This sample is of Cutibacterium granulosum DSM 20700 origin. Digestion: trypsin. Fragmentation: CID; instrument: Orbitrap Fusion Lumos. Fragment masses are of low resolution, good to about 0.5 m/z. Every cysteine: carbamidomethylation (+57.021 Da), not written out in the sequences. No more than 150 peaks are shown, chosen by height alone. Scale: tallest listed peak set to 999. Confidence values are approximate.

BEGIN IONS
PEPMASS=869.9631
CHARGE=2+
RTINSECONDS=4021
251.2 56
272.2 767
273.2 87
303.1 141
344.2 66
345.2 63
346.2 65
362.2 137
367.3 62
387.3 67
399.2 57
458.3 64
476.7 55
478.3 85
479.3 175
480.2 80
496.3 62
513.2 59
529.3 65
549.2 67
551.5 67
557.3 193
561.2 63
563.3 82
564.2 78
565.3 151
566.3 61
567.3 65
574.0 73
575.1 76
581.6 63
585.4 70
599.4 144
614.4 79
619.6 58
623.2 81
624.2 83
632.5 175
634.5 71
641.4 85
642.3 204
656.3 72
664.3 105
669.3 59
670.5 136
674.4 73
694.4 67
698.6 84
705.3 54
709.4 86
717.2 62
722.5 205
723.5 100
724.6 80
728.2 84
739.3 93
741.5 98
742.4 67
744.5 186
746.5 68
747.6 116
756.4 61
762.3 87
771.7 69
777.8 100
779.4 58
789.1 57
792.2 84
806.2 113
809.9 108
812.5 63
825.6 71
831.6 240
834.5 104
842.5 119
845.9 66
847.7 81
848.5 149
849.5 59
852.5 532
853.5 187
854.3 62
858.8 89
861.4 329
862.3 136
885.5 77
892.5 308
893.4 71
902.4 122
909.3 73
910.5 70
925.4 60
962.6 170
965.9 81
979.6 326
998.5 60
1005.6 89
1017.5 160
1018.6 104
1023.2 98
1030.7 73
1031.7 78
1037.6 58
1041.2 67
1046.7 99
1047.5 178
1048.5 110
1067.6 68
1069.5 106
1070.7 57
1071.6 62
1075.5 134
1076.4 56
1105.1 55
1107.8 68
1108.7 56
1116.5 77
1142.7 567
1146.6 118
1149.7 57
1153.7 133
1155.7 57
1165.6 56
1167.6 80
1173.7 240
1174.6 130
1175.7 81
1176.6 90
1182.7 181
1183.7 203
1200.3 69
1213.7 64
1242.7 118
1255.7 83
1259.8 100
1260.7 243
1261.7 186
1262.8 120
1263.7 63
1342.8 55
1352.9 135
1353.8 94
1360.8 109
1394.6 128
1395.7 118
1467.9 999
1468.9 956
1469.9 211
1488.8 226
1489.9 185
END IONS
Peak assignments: 272.2: y2 +PR; 387.3: y3 +D; 557.3: y5 +GL; 670.5: y6 +I; 741.5: y7 +A; 1017.5: y9 +FE; 1173.7: y11 +GV; 1260.7: y12 +S; 1488.8: y14 +EV; 251.2: b2 +HL; 479.3: b4 +EV; 623.2: b6 +SG; 722.5: b7 +V; 998.5: b9 +FE; 1069.5: b10 +A; 1182.7: b11 +I; 1467.9: b14 +GLD; 1155.7: y11-18; 1242.7: y12-18; 1342.8: y13-17; 362.2: b3-18; 694.4: a7; 852.5: y8-18 or b8-17; 861.4: parent-18^2; 1018.6: y9 13C; 1070.7: b10 13C; 1174.6: y11 13C; 1261.7: y12 13C; 1468.9: b14 13C; 1489.9: y14 13C
Best hit: HLEVSGVFEAIGLDPR - almost certain
PTMs: none | Elemental formula: C78H123N21O24 | Error: +3.8 ppm | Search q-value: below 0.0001 | Protein: Thioredoxin reductase (H641_03043, U1F0H1) | Precursor neutral mass: 1737.912 Da